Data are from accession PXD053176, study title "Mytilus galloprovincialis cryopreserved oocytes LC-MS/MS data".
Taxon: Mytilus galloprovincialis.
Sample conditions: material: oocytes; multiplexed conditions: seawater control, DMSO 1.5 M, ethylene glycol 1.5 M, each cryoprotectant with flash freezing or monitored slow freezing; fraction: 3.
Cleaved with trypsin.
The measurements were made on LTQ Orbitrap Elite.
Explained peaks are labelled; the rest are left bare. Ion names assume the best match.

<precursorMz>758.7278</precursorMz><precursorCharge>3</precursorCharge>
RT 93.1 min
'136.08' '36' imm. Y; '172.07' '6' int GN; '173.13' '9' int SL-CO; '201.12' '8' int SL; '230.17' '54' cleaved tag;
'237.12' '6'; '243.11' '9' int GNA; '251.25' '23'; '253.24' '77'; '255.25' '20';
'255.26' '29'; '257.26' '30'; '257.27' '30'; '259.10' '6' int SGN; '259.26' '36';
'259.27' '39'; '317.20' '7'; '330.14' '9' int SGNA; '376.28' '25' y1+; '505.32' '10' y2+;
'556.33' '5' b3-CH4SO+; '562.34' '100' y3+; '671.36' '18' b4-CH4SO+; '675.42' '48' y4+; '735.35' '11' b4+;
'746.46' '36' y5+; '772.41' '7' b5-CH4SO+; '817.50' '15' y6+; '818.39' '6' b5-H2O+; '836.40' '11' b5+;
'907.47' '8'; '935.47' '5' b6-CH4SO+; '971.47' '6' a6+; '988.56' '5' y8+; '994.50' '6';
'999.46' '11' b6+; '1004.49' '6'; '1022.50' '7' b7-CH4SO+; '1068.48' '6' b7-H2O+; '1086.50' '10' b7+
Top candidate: M(ox)K(tmt)DDTYSLSGNAAIGEK(tmt)
How sure: very strong
Chemical formula: C91[13C]8H162N22[15N]2O34S
Share of listed intensity explained: 60%
Bond coverage: 11 of 16
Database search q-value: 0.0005
Observed mass: 2273.162 Da